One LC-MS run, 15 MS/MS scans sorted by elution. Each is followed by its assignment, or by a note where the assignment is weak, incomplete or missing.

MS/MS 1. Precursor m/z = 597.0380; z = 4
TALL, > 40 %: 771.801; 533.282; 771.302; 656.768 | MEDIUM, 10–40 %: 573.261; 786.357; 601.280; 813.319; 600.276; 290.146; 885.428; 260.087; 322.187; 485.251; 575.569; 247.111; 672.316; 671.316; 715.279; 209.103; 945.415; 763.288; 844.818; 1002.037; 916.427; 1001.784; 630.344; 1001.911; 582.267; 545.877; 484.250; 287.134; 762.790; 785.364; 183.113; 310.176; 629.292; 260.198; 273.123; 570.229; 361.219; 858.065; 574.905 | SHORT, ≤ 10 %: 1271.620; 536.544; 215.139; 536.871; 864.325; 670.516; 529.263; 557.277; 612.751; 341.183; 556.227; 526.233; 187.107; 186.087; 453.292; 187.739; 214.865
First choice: FRYDSSKTELASSPDKPADDR
Match confidence: low, 60%
Next best: something else - low, 40%
Ion assignments:
287.134 → y(5)^2
290.146 → y(2)
573.261 → y(5)
582.267 → b(4)
1271.620 → y(12)
Probably mixed in: SGDM[Oxidation]NADYFR, 2+, precursor 596.24. Ions: b(3) 260.087, y(2) 322.187, y(3) 485.251, y(4) 600.276, y(5) 671.316

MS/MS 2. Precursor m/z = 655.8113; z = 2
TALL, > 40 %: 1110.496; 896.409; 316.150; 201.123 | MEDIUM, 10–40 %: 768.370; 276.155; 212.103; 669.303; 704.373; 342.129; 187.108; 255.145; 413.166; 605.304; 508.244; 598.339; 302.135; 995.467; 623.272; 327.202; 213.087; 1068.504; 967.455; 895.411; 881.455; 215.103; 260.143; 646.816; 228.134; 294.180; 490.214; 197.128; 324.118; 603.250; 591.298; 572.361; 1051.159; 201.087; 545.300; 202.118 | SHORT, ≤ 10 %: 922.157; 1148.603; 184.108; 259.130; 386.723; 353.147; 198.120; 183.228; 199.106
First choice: TVDVSSVDTMKE
Match confidence: very high, 99%
Next best: none found
Error: +0.7 ppm
Ion assignments:
187.108 → int. VS
201.123 → b(2)
215.103 → int. VD
259.130 → y(2)-NH3
260.143 → int. MK
276.155 → y(2)
302.135 → int. DVS
316.150 → b(3)
508.244 → y(4)
623.272 → y(5)
896.409 → y(8)
995.467 → y(9)
1110.496 → y(10)

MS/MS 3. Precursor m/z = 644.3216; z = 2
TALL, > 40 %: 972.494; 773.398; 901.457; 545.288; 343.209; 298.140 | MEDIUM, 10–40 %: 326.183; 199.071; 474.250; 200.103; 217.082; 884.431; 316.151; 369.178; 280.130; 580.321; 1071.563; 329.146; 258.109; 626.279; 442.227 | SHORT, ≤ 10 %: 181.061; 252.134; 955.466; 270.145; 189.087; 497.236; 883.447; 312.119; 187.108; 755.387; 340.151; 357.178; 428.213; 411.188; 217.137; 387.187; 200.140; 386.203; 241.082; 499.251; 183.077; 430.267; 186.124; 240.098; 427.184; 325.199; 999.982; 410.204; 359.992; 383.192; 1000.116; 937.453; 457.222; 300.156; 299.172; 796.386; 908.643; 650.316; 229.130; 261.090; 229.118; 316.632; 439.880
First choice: ESVVFFM[Oxidation]GIDK
Match confidence: low, 60%
Next best: something else - low, 40%
Ion assignments:
189.087 → a(2)
199.071 → b(2)-H2O
217.082 → b(2)
298.140 → b(3)-H2O
316.151 → b(3)
428.213 → y(7)-H2O^2
955.466 → y(8)-NH3
972.494 → y(8)
1071.563 → y(9)

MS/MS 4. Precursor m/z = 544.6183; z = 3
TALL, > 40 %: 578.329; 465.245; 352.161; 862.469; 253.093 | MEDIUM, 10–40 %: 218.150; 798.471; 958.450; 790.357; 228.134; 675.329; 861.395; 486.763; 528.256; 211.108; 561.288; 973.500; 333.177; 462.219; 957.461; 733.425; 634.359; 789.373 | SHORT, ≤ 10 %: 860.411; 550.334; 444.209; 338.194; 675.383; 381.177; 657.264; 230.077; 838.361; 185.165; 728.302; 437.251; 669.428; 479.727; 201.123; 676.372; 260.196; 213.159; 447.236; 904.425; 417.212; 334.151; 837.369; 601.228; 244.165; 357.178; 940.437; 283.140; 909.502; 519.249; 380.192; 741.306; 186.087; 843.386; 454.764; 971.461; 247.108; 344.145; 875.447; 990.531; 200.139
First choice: DHVIIPPANNVEDAK
Match confidence: very high, 99%
Next best: none found
Error: +1.0 ppm
Ion assignments:
185.165 → int. VI-CO
186.087 → int. AN
200.139 → y(2)-H2O
201.123 → y(2)-NH3
213.159 → int. VI
218.150 → y(2)
253.093 → b(2)
283.140 → int. PAN
333.177 → y(3)
334.151 → b(3)-H2O
338.194 → b(6)^2
344.145 → int. VED
352.161 → b(3)
380.192 → int. PPAN
437.251 → a(4)
444.209 → y(4)-H2O
447.236 → b(4)-H2O
462.219 → y(4)
465.245 → b(4)
519.249 → y(10)-NH3^2
550.334 → a(5)
561.288 → y(5)
578.329 → b(5)
675.329 → y(6)
675.383 → b(6)
789.373 → y(7)
843.386 → y(8)-NH3
860.411 → y(8)
940.437 → y(9)-NH3
957.461 → y(9)
Probably mixed in: VQEVNM[Oxidation]LLK, 2+, precursor 545.30. Ions: b(2) 228.134, y(2) 260.196, b(3) 357.178, y(5) 634.359, y(6) 733.425, y(7) 862.469, y(8) 990.531

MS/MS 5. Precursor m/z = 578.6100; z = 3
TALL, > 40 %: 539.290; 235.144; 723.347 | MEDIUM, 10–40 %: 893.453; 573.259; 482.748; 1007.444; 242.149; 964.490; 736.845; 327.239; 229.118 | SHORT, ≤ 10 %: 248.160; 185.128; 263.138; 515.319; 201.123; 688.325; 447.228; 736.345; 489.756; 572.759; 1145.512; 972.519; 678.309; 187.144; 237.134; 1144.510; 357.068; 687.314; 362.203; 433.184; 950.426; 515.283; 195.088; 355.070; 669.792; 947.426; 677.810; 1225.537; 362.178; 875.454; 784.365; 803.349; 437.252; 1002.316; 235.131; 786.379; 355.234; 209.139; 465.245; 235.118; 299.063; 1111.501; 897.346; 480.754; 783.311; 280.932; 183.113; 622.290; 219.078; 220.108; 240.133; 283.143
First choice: YVVEVHGFDYYNTK
Match confidence: very high, 99%
Next best: none found
Error: -0.9 ppm
Ion assignments:
235.144 → a(2)
248.160 → y(2)
263.138 → b(2)
362.203 → b(3)
465.245 → int. VEVH
572.759 → y(9)^2
622.290 → y(10)^2
677.810 → b(11)-H2O^2
678.309 → y(11)-NH3^2
688.325 → y(5)
736.345 → y(12)^2
803.349 → y(6)
950.426 → y(7)
1007.444 → y(8)
1144.510 → y(9)
1145.512 → y(9) iso1

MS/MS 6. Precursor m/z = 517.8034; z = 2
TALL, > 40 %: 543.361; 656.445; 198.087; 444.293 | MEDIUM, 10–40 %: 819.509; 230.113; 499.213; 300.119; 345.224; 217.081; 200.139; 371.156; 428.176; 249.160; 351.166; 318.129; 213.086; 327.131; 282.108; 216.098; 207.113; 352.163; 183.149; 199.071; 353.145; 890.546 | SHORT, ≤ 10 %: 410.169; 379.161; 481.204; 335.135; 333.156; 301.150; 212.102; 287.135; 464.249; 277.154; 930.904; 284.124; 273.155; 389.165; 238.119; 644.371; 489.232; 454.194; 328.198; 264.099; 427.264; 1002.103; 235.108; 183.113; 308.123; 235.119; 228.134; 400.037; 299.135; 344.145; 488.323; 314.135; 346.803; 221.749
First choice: GSAYIVVGLR
Match confidence: very high, 99%
Next best: none found
Error: +0.2 ppm
Ion assignments:
198.087 → b(3)-H2O
207.113 → int. AY-CO
216.098 → b(3)
235.108 → int. AY
249.160 → int. YI-CO
277.154 → int. YI
328.198 → y(3)-NH3
345.224 → y(3)
351.166 → a(4)
379.161 → b(4)
427.264 → y(4)-NH3
444.293 → y(4)
543.361 → y(5)
656.445 → y(6)
819.509 → y(7)
890.546 → y(8)

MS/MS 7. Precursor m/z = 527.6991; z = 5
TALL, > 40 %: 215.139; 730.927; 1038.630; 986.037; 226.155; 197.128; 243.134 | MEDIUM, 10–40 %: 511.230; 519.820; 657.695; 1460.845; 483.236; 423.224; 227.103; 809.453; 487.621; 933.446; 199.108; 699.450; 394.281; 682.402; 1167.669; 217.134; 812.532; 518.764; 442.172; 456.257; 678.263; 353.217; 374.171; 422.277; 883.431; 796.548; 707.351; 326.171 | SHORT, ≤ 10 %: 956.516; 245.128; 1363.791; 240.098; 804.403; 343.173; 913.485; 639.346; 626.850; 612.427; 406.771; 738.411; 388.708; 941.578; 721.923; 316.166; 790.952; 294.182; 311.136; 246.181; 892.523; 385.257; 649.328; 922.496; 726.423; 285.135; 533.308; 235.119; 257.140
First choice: LEPKPVPEFHPPVEPEITRPVVK
Match confidence: very high, 99%
Next best: none found
Error: +0.4 ppm
Ion assignments:
197.128 → int. PV
199.108 → int. EP-CO
215.139 → a(2)
226.155 → int. PK
227.103 → int. EP
235.119 → int. HP
243.134 → b(2)
246.181 → y(2)
257.140 → int. FH-CO
285.135 → int. FH
294.182 → int. PVP
326.171 → int. VPE
374.171 → int. PEF
406.771 → y(7)^2
422.277 → int. PKPV
423.224 → int. PVPE
487.621 → y(13)^3
511.230 → int. PEFH
519.820 → y(9)^2
533.308 → y(14)^3
657.695 → y(17)^3
682.402 → y(12)^2
699.450 → y(6)
707.351 → int. PVPEFH
721.923 → y(13)-H2O^2
730.927 → y(13)^2
812.532 → y(7)
941.578 → y(8)
986.037 → y(17)^2
1038.630 → y(9)
1167.669 → y(10)
1363.791 → y(12)
1460.845 → y(13)

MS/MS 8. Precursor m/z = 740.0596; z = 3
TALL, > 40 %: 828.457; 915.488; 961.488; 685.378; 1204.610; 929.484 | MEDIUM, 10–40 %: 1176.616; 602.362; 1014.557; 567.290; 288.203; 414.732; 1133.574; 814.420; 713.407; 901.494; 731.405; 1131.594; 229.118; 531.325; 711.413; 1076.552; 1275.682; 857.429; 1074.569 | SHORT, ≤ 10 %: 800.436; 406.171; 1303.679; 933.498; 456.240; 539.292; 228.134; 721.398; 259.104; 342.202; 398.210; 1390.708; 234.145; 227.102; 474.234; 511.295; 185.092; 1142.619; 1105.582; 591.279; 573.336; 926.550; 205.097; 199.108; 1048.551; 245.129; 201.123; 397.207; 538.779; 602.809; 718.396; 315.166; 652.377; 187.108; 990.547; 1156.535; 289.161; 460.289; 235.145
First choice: AGARPFLSEFGAVSPEAAATLR
Match confidence: very high, 99%
Next best: none found
Error: +1.2 ppm
Ion assignments:
185.092 → int. SP
187.108 → int. VS
199.108 → int. PE-CO
201.123 → int. LS
205.097 → int. FG
227.102 → int. PE
228.134 → int. GAV
245.129 → int. PF
288.203 → y(2)
315.166 → int. GAVS
414.732 → y(8)^2
456.240 → b(9)-H2O^2
460.289 → y(4)
531.325 → y(5)
538.779 → b(10)^2
567.290 → b(11)^2
602.362 → y(6)
602.809 → b(12)^2
713.407 → b(7)
731.405 → y(7)
800.436 → b(8)
828.457 → y(8)
901.494 → a(9)
915.488 → y(9)
929.484 → b(9)
1014.557 → y(10)
1048.551 → a(10)
1076.552 → b(10)
1105.582 → a(11)
1133.574 → b(11)
1142.619 → y(12)
1176.616 → a(12)
1204.610 → b(12)
1275.682 → a(13)
1303.679 → b(13)
1390.708 → b(14)

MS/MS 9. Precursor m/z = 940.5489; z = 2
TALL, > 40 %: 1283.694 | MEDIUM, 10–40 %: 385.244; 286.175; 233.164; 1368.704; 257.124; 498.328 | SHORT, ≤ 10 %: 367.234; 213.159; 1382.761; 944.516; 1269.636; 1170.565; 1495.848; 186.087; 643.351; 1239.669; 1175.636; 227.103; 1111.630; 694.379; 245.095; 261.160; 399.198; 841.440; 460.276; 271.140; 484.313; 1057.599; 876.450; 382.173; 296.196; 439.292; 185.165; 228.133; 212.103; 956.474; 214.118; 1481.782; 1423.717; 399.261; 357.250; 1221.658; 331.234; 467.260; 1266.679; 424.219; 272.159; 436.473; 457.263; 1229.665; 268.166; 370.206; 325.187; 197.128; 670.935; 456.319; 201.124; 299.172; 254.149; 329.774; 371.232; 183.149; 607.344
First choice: TAIVLVPEISLTPQTAAR
Match confidence: high, 90%
Next best: none found
Error: +2.9 ppm
Ion assignments:
185.165 → int. IV-CO
197.128 → int. VP
201.124 → int. IS
213.159 → int. IV
227.103 → int. PE
268.166 → b(3)-H2O
286.175 → b(3)
357.250 → a(4)
367.234 → b(4)-H2O
385.244 → b(4)
498.328 → b(5)
643.351 → y(6)
944.516 → y(9)
1057.599 → y(10)
1266.679 → y(12)-NH3
1283.694 → y(12)
1382.761 → y(13)
1495.848 → y(14)
Probably mixed in: AAAGQIVVVDDFSFEAIK, 2+, precursor 940.49. Ions: b(3) 214.118, b(4) 271.140, y(3) 331.234, b(5) 399.198, y(4) 460.276, y(5) 607.344, y(6) 694.379, y(7) 841.440, y(8) 956.474, y(10) 1170.565, y(11) 1269.636, y(12) 1368.704, y(13) 1481.782

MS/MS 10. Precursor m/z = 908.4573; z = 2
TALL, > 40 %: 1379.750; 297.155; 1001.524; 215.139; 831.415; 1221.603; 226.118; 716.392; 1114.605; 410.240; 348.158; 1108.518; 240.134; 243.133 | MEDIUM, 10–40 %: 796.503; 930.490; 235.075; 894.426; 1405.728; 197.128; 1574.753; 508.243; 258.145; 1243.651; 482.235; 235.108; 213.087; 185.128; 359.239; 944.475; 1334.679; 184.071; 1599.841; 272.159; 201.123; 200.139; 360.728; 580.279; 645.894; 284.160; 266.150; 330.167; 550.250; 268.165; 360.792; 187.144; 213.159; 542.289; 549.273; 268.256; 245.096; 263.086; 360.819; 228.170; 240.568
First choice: NAPQALIDVADTVTEMK
Match confidence: high, 90%
Next best: none found
Error: -4.6 ppm
Ion assignments:
482.235 → b(5)
508.243 → y(4)
894.426 → y(8)
1108.518 → y(10)
1221.603 → y(11)
1334.679 → y(12)
1405.728 → y(13)
Probably mixed in: ELSDEELAVDIEDAIR, 2+, precursor 908.94. Ions: b(2) 243.133, b(3) 330.167, y(3) 359.239, y(6) 716.392, y(7) 831.415, y(8) 930.490, y(9) 1001.524, y(10) 1114.605, y(11) 1243.651, y(14) 1574.753

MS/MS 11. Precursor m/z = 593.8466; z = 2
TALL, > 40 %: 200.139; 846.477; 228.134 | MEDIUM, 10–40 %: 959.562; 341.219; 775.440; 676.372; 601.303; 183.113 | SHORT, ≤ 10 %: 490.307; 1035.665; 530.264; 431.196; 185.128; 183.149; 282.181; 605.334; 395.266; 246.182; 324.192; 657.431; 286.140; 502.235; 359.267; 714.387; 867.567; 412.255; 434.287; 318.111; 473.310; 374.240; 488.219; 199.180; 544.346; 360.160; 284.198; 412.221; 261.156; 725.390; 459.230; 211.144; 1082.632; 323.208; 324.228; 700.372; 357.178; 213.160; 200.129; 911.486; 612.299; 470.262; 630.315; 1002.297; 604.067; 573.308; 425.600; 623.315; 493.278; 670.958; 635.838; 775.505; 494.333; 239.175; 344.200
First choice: NLLAVADMLVK
Match confidence: very high, 99%
Next best: none found
Error: -0.4 ppm
Ion assignments:
185.128 → int. LA
200.139 → a(2)
213.160 → int. LV
228.134 → b(2)
246.182 → y(2)
284.198 → int. LAV
286.140 → int. VAD
318.111 → int. ADM
323.208 → b(3)-H2O
324.192 → b(3)-NH3
341.219 → b(3)
344.200 → int. MLV
357.178 → int. AVAD
359.267 → y(3)
360.160 → int. DML
412.255 → b(4)
431.196 → int. ADML
459.230 → int. DMLV
490.307 → y(4)
605.334 → y(5)
676.372 → y(6)
775.440 → y(7)
846.477 → y(8)
959.562 → y(9)

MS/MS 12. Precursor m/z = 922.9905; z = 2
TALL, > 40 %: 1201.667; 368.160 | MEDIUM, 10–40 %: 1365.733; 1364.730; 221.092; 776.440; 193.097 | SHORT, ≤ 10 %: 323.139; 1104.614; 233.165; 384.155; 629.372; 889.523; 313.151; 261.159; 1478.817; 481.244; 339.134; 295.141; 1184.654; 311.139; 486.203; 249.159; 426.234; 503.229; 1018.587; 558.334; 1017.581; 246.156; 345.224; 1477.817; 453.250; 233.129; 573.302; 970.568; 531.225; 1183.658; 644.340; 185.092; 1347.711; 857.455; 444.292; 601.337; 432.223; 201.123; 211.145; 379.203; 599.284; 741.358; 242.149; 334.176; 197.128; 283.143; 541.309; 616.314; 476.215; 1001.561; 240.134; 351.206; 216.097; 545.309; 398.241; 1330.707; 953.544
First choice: GYFIYPSQLFANVVAR
Match confidence: very high, 99%
Next best: none found
Error: +2.4 ppm
Ion assignments:
185.092 → int. PS
193.097 → a(2)
216.097 → int. SQ
221.092 → b(2)
233.165 → int. FI-CO
242.149 → int. QL
246.156 → y(2)
261.159 → int. FI
283.143 → int. YF-CO
295.141 → int. PSQ-H2O
311.139 → int. YF
313.151 → int. PSQ
345.224 → y(3)
368.160 → b(3)
426.234 → int. PSQL
432.223 → int. FANV
444.292 → y(4)
453.250 → a(4)
476.215 → int. YPSQ
481.244 → b(4)
541.309 → y(5)-NH3
558.334 → y(5)
573.302 → int. PSQLF
601.337 → y(11)^2
629.372 → y(6)
644.340 → int. PSQLFA
741.358 → b(6)
776.440 → y(7)
889.523 → y(8)
1017.581 → y(9)
1018.587 → y(9) iso1
1104.614 → y(10)
1183.658 → y(11)-H2O
1201.667 → y(11)
1347.711 → y(12)-NH3
1364.730 → y(12)
1365.733 → y(12) iso1
1477.817 → y(13)

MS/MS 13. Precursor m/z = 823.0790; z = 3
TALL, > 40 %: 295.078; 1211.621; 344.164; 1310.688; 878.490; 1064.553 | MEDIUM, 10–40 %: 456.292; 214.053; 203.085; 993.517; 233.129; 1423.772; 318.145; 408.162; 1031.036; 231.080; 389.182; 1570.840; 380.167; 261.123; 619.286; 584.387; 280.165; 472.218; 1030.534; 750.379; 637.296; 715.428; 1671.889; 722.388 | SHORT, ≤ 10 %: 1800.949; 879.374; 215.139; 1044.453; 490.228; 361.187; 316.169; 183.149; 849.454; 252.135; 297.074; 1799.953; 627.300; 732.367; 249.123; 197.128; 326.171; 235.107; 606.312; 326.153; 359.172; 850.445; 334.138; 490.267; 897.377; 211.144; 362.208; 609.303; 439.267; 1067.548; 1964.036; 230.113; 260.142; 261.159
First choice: M[Oxidation]M[Oxidation]IPYGATFLVFADYMKPALR
Match confidence: very high, 99%
Next best: none found
Error: +0.1 ppm
Ion assignments:
183.149 → int. IP-CO
211.144 → int. IP
230.113 → int. GAT
231.080 → b(2)-CH4SO
233.129 → int. PY-CO
249.123 → int. TF
260.142 → int. MK
261.123 → int. PY
261.159 → int. FL
295.078 → b(2)
318.145 → int. PYG
334.138 → int. FAD
344.164 → b(3)-CH4SO
362.208 → int. TFL
380.167 → a(3)
389.182 → int. PYGA
408.162 → b(3)
439.267 → y(4)-NH3
456.292 → y(4)
490.228 → int. PYGAT
584.387 → y(5)
606.312 → y(10)^2
637.296 → int. PYGATF
715.428 → y(6)
878.490 → y(7)
879.374 → b(8)-H2O
897.377 → b(8)
993.517 → y(8)
1030.534 → y(18)^2
1031.036 → y(18)^2 iso1
1044.453 → b(9)
1064.553 → y(9)
1211.621 → y(10)
1310.688 → y(11)
1423.772 → y(12)
1570.840 → y(13)
1671.889 → y(14)
1799.953 → y(16)
1800.949 → y(16) iso1

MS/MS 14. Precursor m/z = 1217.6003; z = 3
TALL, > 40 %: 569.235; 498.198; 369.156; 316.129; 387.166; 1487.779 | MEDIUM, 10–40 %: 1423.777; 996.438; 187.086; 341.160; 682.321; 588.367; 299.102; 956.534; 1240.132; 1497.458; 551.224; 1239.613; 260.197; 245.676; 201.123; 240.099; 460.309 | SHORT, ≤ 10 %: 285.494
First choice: [Gln->pyro-Glu]-QAWEAIEQGISIETWAETHPELQAM[Oxidation]VDQSLLK
Match confidence: high, 90%
Next best: none found
Error: +4.9 ppm
Ion assignments:
201.123 → int. IS
260.197 → y(2)
316.129 → int. WE
341.160 → a(3)
369.156 → b(3)
387.166 → int. AWE
460.309 → y(4)
498.198 → b(4)
551.224 → b(5)-H2O
569.235 → b(5)
588.367 → y(5)
682.321 → b(6)
956.534 → y(9)-CH4SO
996.438 → b(9)
1423.777 → y(13)-CH4SO
1487.779 → y(13)

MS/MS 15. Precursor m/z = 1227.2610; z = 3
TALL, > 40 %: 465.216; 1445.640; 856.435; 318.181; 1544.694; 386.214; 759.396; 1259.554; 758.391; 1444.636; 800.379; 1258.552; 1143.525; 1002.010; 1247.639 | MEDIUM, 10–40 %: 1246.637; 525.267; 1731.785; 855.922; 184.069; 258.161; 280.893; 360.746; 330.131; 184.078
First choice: FGLM[Oxidation]PPVPLNAEELNAVAAWVWDQNTGGNWGPGR
Match confidence: low, 60%
Next best: something else - low, 40%
Ion assignments:
318.181 → b(3)
330.131 → int. AEE
386.214 → y(4)
465.216 → b(4)
525.267 → int. PLNAE
758.391 → b(7)
800.379 → y(8)
1143.525 → y(11)
1258.552 → y(12)
1259.554 → y(12) iso1
1444.636 → y(13)
1445.640 → y(13) iso1

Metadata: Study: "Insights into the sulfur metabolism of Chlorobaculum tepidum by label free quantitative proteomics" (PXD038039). Organism(s): Chlorobaculum tepidum TLS. Conditions of this sample: material: whole cell lysate; time: 20 hours post incubation. Proteolysis: trypsin. Fragmented using HCD.